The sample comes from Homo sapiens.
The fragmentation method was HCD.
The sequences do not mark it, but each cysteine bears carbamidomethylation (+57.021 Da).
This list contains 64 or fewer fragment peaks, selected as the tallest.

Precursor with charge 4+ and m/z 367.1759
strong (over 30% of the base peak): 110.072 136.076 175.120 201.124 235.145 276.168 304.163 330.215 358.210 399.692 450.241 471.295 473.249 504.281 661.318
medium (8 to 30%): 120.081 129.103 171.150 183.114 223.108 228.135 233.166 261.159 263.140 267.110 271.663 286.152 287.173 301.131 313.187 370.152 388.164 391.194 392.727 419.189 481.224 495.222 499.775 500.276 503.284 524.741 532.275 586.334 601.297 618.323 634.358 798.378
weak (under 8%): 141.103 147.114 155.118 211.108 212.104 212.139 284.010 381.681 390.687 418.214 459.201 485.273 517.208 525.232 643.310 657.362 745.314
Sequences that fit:
#1 KTGMSYHELDER (prob. 99%)
Modifications: none
Chemical formula: C61H96N18O22S
Calculated monoisotopic mass: 1464.6667 Da
Cleavages seen: 9 of 11
Protein match: GATOR1 complex protein NPRL2 (NPRL2, Q8WTW4)
Protein's organism: Homo sapiens
Observed mass: 1464.674 Da
Marked peaks: [(175.120, "y1"), (304.163, "y2"), (419.189, "y3"), (532.275, "y4"), (661.318, "y5"), (798.378, "y6"), (399.692, "y6++"), (481.224, "y7++"), (524.741, "y8++"), (287.173, "b3"), (418.214, "b4"), (286.152, "y2-H2O"), (643.310, "y5-H2O"), (390.687, "y6-H2O++"), (212.139, "b2-H2O"), (459.201, "b8-NH3++"), (370.152, "int. SYH-H2O"), (388.164, "int. SYH"), (495.222, "int. HELD"), (517.208, "int. SYHE"), (110.072, "imm H"), (136.076, "imm Y")]